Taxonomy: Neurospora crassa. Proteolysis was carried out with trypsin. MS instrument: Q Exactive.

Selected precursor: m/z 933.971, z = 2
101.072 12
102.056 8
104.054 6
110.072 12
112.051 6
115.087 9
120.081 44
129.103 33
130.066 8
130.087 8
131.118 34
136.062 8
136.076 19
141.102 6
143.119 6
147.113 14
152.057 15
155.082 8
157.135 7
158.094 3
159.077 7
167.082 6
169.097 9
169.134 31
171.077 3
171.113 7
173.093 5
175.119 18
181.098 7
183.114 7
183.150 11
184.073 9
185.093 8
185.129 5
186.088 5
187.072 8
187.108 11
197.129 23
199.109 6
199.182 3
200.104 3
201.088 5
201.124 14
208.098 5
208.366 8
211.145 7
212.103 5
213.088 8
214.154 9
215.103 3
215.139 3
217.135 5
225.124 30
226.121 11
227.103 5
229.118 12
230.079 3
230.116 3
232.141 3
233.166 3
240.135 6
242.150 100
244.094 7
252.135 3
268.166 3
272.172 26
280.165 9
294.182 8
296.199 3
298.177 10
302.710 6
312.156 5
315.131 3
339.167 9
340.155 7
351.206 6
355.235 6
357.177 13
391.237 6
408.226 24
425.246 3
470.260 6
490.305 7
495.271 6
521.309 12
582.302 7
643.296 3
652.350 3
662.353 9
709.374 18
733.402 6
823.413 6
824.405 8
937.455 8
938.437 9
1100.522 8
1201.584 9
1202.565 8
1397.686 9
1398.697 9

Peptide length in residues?
Peptide length = 17 residues.

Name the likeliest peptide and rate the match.
1) IQLDPVTYNNGMIGGFK, probability 99%

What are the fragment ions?
b2	242.150
immonium F	120.081
y1-H2O	129.103
b2-NH3	225.124
y4	408.226
immonium Y	136.076
y7	709.374
y1	147.113
int QLD	357.177
y5	521.309
immonium Q	101.072
int PVT	298.177
y13 13C	1398.697
int PVT-H2O	280.165
y11	1201.584
y13	1397.686
a2	214.154
y2	294.182
y1-NH3	130.087
y9	937.455
y10	1100.522
immonium M	104.054
b3	355.235
y3	351.206
y8	823.413
b4	470.260
int DPV	312.156
y6	652.350

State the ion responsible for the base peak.
The ion observed at m/z 242.150 is b2. It represents the first 2 residues (IQ), charge 1+.

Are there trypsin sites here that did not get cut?
Zero missed sites.